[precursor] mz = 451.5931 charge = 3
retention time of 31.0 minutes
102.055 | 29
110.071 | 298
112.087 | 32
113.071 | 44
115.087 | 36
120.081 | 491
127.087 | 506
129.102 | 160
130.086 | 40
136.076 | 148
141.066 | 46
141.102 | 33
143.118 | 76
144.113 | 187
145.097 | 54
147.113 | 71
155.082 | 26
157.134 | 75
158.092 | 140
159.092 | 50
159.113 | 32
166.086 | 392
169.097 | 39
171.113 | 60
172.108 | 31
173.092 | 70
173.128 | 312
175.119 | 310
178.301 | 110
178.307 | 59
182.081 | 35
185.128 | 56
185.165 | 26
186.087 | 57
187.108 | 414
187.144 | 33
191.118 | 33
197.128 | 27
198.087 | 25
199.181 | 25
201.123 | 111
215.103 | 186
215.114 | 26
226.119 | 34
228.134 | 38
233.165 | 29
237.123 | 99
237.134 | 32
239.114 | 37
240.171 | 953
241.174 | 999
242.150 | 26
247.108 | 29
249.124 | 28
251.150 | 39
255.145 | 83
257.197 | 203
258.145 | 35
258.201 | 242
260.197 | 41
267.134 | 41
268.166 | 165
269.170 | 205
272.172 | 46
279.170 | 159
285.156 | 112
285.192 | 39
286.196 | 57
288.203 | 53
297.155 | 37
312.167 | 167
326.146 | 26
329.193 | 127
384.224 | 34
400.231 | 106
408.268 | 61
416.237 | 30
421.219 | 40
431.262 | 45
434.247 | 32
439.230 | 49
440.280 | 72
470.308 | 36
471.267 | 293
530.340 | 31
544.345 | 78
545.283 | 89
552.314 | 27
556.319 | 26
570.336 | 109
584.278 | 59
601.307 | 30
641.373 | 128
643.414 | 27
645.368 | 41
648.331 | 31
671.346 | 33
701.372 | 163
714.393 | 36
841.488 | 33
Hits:
- NAVVQSLAVAAPGR (confident, 98%)
Elemental formula: C58H101N19O18; Precursor error: +0.2 ppm; Explained intensity: 15%; Cleavages seen: 10 of 13; Precursor neutral mass: 1351.757 Da; Residues whose order the peaks leave open: N1-A2, S6-L7, P12-G13
What each peak is:
y1	175.119
y3	329.193
y4	400.231
y5	471.267
y6	570.336
y7	641.373
y9	841.488
b2	186.087
b3	285.156
b4	384.224
y2-NH3	215.114
y3-NH3	312.167
a2	158.092
imm R-NH3	112.087

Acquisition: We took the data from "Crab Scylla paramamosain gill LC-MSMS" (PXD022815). The sample was obtained from Scylla paramamosain. Enzyme used for proteolysis: trypsin. MS2 spectra: HCD, acquired on Orbitrap Fusion Lumos.